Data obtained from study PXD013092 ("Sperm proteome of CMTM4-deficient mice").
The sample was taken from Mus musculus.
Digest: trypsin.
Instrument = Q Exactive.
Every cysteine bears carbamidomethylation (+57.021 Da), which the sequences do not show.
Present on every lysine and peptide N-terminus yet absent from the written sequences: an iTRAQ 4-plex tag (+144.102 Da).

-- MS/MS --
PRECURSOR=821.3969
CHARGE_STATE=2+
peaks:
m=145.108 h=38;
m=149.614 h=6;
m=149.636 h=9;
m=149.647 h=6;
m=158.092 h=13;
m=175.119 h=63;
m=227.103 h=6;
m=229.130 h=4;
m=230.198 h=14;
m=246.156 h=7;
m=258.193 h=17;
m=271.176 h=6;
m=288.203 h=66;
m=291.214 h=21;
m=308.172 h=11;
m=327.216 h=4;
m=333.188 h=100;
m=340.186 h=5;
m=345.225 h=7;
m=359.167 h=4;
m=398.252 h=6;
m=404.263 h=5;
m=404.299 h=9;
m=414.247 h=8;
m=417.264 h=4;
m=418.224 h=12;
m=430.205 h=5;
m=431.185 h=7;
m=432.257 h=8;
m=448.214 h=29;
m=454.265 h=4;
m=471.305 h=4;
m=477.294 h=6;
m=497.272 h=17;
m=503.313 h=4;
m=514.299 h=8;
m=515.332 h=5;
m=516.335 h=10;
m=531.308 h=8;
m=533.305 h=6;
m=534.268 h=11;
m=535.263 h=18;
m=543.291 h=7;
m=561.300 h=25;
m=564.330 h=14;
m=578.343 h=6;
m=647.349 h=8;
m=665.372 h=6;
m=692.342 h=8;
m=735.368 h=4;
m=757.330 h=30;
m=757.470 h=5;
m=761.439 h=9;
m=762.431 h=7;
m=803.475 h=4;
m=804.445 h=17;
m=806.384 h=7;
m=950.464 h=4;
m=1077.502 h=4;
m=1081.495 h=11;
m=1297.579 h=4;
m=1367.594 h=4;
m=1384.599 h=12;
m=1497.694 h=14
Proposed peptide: LSSEMNTSTVN[+0.9840]SAR (99%)
Calculated monoisotopic mass: 1640.7797 Da
Share of listed intensity explained: 51%
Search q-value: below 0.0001
Observed mass: 1640.779 Da
Order taken from the database: S8-V10
Fragment ions:
  175.119 y1
  246.156 y2
  333.188 y3
  448.214 y4
  735.368 y7
  1081.495 y10
  1297.579 y12
  1384.599 y13
  258.193 b1
  345.225 b2
  432.257 b3
  561.300 b4
  692.342 b5
  806.384 b6
  158.092 y1-NH3
  229.130 y2-NH3
  430.205 y4-H2O
  431.185 y4-NH3
  327.216 b2-H2O
  414.247 b3-H2O
  543.291 b4-H2O
  1077.502 b9-H2O
  230.198 a1
  404.263 a3
  533.305 a4
  145.108 whole tag